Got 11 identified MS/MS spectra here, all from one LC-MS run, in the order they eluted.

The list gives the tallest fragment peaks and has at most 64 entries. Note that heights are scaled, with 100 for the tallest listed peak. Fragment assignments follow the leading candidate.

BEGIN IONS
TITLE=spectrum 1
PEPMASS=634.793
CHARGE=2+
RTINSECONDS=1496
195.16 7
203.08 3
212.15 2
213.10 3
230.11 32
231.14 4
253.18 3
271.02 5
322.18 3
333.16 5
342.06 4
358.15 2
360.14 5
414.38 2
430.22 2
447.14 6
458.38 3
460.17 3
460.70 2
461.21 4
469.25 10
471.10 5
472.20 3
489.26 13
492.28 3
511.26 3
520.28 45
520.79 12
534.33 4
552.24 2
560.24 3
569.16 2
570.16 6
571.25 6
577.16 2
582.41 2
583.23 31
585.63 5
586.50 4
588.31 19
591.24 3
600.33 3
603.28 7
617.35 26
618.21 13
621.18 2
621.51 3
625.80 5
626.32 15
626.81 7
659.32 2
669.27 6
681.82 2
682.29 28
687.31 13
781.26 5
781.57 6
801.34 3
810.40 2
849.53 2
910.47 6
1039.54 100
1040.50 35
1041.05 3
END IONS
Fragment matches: y5 (447.14) | y6 +S (534.33) | y7 +S (621.18) | y11 (1039.54) | y11 2+ (520.28) | b2 +TQ (230.11) | b4 +PS (414.38) | y5-NH3 (430.22) | y7-H2O (603.28) | b2-H2O (212.15) | b2-NH3 (213.10) | y11 isotope (1040.50)
Assignment: TQPSSFSSGASGR
Assignment confidence: 99%
Modified residues: none; Matched intensity: 42%; Source protein: HECT-type E3 ubiquitin transferase (AB1Y20_007617, A0AB34IW00); Residues: 104-116

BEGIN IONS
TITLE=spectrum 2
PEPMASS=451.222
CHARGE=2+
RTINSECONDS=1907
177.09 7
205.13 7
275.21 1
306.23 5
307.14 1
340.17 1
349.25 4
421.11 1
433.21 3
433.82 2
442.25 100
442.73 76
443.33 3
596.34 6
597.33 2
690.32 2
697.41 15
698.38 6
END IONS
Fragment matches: y3 +GAK (275.21) | y6 +GTY (596.34) | y7 +T (697.41) | y7 2+ (349.25) | b2 +GF (205.13) | b3 +T (306.23) | a2 (177.09) | parent-H2O 2+ (442.25) | y6 isotope (597.33) | y7 isotope (698.38)
Assignment: GFTGTYGAK
Assignment confidence: 90%
Modified residues: none; Matched intensity: 63%; Source protein: Enoyl reductase (ER) domain-containing protein (AB1Y20_020016, A0AB34JWU6); Residues: 113-121

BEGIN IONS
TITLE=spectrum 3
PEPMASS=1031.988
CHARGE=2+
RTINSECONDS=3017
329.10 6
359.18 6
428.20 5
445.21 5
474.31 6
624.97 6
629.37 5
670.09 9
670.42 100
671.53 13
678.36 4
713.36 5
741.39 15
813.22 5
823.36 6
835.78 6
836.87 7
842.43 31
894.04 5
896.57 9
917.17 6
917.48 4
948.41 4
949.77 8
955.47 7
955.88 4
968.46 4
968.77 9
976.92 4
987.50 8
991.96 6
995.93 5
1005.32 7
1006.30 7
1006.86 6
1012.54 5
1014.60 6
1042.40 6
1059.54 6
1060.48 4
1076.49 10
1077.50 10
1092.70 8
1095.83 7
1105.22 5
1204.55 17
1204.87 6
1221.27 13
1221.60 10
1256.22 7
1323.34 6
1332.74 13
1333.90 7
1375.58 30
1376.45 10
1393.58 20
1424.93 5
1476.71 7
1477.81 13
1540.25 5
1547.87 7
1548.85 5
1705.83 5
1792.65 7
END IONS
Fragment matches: y3 +SPR (359.18) | y4 +D (474.31) | y6 +PV (670.42) | y7 +A (741.39) | y8 +T (842.43) | y9 +Y (1005.32) | y10 +A (1076.49) | y11 +Q (1204.55) | y13 +GA (1332.74) | y15 +GS (1476.71) | y16 +A (1547.87) | y18 +SA (1705.83) | b5 (445.21) | b14 (1221.27) | b16 +TA (1393.58) | y10-NH3 (1059.54) | b5-NH3 (428.20) | b9-H2O (713.36) | b16-H2O (1375.58) | y6 isotope (671.53) | y10-NH3 isotope (1060.48) | y13 isotope (1333.90) | b16-H2O isotope (1376.45) | y16 isotope (1548.85)
Assignment: AQSASAAGSGAQAYTAPVDSPR
Assignment confidence: 99%
Modified residues: none; Matched intensity: 57%; Source protein: WW domain-containing protein (AB1Y20_023144, A0AB34JDW2); Residues: 32-53

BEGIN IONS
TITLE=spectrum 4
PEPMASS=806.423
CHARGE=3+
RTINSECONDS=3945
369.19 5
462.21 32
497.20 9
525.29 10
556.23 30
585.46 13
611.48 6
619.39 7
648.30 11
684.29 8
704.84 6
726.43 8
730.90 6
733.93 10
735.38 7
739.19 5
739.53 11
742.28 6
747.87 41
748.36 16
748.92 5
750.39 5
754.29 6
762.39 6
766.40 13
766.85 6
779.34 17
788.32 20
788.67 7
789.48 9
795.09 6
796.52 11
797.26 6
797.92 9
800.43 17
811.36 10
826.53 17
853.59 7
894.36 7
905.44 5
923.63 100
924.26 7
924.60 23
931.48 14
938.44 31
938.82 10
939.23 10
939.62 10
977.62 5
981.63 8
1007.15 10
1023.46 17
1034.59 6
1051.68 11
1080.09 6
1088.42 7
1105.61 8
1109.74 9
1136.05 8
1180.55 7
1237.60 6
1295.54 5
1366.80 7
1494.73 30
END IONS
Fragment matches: y5 (585.46) | y8 +PGS (826.53) | y9 +P (923.63) | y9 2+ (462.21) | y10 +Q (1051.68) | y11 +E (1180.55) | y17 2+ (931.48) | b5 (556.23) | b7 +PL (766.40) | b8 +S (853.59) | b9 +Q (981.63) | b10 +Q (1109.74) | b11 +Q (1237.60) | b11 2+ (619.39) | b12 +E (1366.80) | b12 2+ (684.29) | b13 +Q (1494.73) | b13 2+ (747.87) | b14 2+ +P (796.52) | y9-H2O (905.44) | y10-NH3 (1034.59) | b21 2+ or y21-H2O 2+ (1136.05) | parent-H2O 3+ (800.43)
Assignment: KLNEAPLSQQQEQPPGSPVELK
Assignment confidence: 99%
Modified residues: none; Matched intensity: 51%; Source protein: Uncharacterized protein (AB1Y20_018957, A0AB34JPW7); Residues: 152-173

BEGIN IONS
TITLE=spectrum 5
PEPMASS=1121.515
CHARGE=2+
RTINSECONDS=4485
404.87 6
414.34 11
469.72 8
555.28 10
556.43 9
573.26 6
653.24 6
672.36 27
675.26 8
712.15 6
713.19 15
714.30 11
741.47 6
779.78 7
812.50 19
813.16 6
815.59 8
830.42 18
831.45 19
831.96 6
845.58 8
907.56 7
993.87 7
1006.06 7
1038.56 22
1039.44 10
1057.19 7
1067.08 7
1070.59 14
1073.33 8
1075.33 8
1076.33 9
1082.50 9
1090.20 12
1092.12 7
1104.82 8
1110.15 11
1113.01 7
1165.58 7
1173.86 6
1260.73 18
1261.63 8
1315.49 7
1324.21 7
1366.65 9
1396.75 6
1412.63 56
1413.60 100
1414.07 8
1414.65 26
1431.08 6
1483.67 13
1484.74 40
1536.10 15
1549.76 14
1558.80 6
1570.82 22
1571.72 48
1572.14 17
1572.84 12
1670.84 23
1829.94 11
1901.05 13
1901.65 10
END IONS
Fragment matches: y4 (414.34) | y9 (1038.56) | y11 +YN (1315.49) | y12 +P (1412.63) | y13 +A (1483.67) | y14 +S (1570.82) | b6 (573.26) | b7 +V (672.36) | b9 +SA (830.42) | b6-H2O (555.28) | b8-H2O (741.47) | b9-H2O (812.50) | y9 isotope (1039.44)
Assignment: AAQC[Carbamidomethyl]AAVSAPYNPYNSYAPAR
Assignment confidence: 90%
Modified residues: carbamidomethylation on C4; Matched intensity: 26%; Source protein: Apple domain-containing protein (AB1Y20_016331, A0AB34ICG1); Residues: 1127-1147

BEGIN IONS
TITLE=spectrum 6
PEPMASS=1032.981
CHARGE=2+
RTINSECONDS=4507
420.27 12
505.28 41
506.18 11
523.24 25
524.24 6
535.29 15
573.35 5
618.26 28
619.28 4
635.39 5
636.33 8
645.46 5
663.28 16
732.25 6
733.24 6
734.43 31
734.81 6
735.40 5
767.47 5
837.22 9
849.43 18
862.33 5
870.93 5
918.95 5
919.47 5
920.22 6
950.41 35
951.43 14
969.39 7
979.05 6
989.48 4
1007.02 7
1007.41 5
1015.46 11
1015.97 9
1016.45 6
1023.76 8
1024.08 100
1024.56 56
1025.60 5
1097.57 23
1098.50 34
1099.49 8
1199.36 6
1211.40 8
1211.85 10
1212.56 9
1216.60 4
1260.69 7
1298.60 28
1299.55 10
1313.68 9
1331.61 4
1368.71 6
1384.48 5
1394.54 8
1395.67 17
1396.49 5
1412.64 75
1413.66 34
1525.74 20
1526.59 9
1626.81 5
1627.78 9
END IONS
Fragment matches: y3 +C[Carbamidomethyl]IK (420.27) | y4 +D (535.29) | y5 +Q (663.28) | y6 +A (734.43) | y7 +D (849.43) | y8 +T (950.41) | y9 +F (1097.57) | y11 +SN (1298.60) | y12 +N (1412.64) | y13 +I (1525.74) | y14 +T (1626.81) | y15 2+ +N (870.93) | b7 (767.47) | b11 (1216.60) | b12 +D (1331.61) | y5-H2O (645.46) | y12-H2O (1394.54) | y12-NH3 (1395.67) | b5-NH3 (523.24) | b6-H2O (635.39) | b6-NH3 (636.33) | b10-NH3 (1098.50) | b12-H2O (1313.68) | b15-H2O (1627.78) | parent-H2O 2+ (1024.08) | b5-NH3 isotope (524.24) | y8 isotope (951.43) | b10-NH3 isotope (1099.49) | y11 isotope (1299.55) | y12-NH3 isotope (1396.49) | y12 isotope (1413.66) | y13 isotope (1526.59)
Assignment: QPVNTINSNFTDAQDC[Carbamidomethyl]IK
Assignment confidence: 99%
Modified residues: carbamidomethylation on C16; Matched intensity: 66%; Source protein: NAD-dependent epimerase/dehydratase domain-containing protein (AB1Y20_002882, A0AB34J9V3); Residues: 96-113

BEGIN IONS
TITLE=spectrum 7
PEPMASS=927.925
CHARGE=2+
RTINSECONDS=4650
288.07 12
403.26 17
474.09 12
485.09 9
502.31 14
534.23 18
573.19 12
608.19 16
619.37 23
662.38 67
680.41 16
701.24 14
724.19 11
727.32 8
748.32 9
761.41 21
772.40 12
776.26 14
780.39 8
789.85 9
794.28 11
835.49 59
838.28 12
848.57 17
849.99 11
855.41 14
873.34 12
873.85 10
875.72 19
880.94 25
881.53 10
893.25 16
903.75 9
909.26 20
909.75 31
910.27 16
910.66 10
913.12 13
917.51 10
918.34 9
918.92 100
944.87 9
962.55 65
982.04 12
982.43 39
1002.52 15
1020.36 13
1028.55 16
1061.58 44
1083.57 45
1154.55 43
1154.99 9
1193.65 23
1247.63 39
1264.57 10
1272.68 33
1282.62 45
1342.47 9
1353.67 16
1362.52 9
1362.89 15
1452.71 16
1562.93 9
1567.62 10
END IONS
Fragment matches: y3 +DIR (403.26) | y4 +M (534.23) | y5 +Q (662.38) | y6 +V (761.41) | y7 +S (848.57) | y8 +N (962.55) | y9 +V (1061.58) | y11 +GE (1247.63) | y12 +D (1362.52) | y14 2+ +SE (789.85) | b5 (608.19) | b7 +GE (794.28) | b11 (1193.65) | b13 +QM (1452.71) | b14 +D (1567.62) | b7-H2O (776.26) | parent-H2O 2+ (918.92)
Assignment: IYSEDGEVNSVQMDIR
Assignment confidence: 99%
Modified residues: none; Matched intensity: 38%; Source protein: Magnesium-protoporphyrin IX methyltransferase C-terminal domain-containing protein (AB1Y20_005546, A0AB34J4K5); Residues: 71-86

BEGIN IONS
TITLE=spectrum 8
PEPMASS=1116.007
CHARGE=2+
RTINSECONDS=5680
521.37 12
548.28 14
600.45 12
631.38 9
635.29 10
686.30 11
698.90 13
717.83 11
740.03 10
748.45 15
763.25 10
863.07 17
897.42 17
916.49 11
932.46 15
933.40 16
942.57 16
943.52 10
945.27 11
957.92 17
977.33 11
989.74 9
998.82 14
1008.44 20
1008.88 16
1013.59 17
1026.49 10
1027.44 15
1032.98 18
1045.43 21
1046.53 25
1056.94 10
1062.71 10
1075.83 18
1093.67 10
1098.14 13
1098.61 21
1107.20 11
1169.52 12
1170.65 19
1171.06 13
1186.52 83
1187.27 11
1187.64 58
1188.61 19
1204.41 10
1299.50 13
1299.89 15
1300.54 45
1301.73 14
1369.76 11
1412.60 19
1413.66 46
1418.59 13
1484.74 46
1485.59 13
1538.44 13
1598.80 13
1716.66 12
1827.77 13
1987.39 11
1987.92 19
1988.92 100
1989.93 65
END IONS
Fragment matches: y10 (1026.49) | y11 +C[Carbamidomethyl] (1186.52) | y12 +I (1299.50) | y13 +L (1412.60) | y18 (1989.93) | b6 (635.29) | b7 +I (748.45) | b9 +AL (932.46) | b10 +I (1045.43) | b19 (1987.92) | y10-H2O (1008.44) | y11-NH3 (1169.52) | b10-H2O (1027.44) | parent-H2O 2+ (1107.20)
Assignment: SPGYDDIALIC[Carbamidomethyl]YTSGTTGDPK
Assignment confidence: 90%
Modified residues: carbamidomethylation on C11; Matched intensity: 27%; Source protein: AMP-dependent synthetase/ligase domain-containing protein (AB1Y20_004084, A0AB34J8N2); Residues: 227-247

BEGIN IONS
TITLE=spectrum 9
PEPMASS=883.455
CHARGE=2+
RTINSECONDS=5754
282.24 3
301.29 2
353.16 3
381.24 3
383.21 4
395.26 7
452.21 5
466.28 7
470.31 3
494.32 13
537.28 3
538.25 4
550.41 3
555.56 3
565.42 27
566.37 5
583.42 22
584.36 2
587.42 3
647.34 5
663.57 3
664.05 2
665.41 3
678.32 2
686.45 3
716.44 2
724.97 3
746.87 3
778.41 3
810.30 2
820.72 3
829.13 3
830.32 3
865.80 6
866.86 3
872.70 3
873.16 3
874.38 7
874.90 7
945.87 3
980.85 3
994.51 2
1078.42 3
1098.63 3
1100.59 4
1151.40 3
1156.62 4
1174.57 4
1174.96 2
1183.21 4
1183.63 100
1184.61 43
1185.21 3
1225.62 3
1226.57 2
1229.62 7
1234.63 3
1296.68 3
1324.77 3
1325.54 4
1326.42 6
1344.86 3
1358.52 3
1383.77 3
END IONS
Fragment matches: y7 (810.30) | y10 +PEF (1183.63) | y11 +I (1296.68) | y12 +S (1383.77) | b4 (383.21) | b5 +S (470.31) | b6 +I (583.42) | b5-H2O (452.21) | b6-H2O (565.42) | b12-NH3 (1225.62) | b6-H2O isotope (566.37) | b6 isotope (584.36) | y10 isotope (1184.61) | b12-NH3 isotope (1226.57)
Assignment: VLVASIPEFSQADAYR
Assignment confidence: 90%
Modified residues: none; Matched intensity: 55%; Source protein: Adaptor protein ClpS core domain-containing protein (AB1Y20_001082, A0AB34K782); Residues: 99-114

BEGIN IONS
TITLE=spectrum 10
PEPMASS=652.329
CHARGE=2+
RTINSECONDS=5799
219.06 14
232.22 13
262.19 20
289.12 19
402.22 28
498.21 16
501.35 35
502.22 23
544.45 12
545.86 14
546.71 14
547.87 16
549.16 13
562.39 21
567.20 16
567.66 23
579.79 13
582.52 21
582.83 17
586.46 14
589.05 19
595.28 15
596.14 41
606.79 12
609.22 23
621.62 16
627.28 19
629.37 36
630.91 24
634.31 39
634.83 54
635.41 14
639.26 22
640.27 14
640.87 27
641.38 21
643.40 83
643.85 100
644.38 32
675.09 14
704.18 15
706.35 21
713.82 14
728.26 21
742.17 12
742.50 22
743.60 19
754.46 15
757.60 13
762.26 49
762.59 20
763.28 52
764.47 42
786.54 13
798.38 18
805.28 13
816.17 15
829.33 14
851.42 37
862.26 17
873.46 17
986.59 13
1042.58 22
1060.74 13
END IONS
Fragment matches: y2 +NR (289.12) | y3 +L (402.22) | y4 +V (501.35) | y5 +Q (629.37) | y6 +L (742.50) | y8 +NW (1042.58) | b2 +C[Carbamidomethyl]T (262.19) | parent-H2O 2+ (643.40)
Assignment: C[Carbamidomethyl]TNWLQVLNR
Assignment confidence: 99%
Modified residues: carbamidomethylation on C1; Matched intensity: 18%; Source protein: Arp2/3 complex 34 kDa subunit (AB1Y20_023017, A0AB34JCU1); Residues: 282-291

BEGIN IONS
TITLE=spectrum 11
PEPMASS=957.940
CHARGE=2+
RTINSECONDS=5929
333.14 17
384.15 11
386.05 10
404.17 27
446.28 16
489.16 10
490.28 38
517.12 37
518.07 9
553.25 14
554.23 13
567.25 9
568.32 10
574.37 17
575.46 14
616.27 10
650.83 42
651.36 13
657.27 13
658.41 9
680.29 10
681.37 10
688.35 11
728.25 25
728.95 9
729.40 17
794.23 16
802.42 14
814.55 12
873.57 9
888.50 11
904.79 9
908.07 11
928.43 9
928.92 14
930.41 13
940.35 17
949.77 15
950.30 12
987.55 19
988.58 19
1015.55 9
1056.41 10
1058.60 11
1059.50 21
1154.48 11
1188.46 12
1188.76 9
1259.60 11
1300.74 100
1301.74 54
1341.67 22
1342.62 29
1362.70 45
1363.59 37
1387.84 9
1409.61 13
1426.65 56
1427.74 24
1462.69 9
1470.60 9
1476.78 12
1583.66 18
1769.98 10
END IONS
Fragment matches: y2 +WK (333.14) | y3 +I (446.28) | y4 +Q (574.37) | y8 (987.55) | y9 +A (1058.60) | b6 (657.27) | b7 +A (728.25) | b9 +EA (928.43) | b13 (1341.67)
Assignment: [Acetyl]-GDDAQQAEADANIQIWK
Assignment confidence: 90%
Modified residues: acetylation on the N-terminus; Matched intensity: 13%; Source protein: eRF1/Pelota-like N-terminal domain-containing protein (AB1Y20_017421, A0AB34JM44); Residues: 2-18

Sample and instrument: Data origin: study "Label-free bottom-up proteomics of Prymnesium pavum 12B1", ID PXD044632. The sample was sourced from Prymnesium parvum. Sample details: strain: 12B1; material: lyophilized cell pellet; extract: tryptic peptides (urea/SDS lysate). The peptides come from proteins digested with trypsin. Acquisition details: instrument Orbitrap Fusion, fragmentation CID. Fragments were measured at unit resolution, so match them within 0.5 m/z.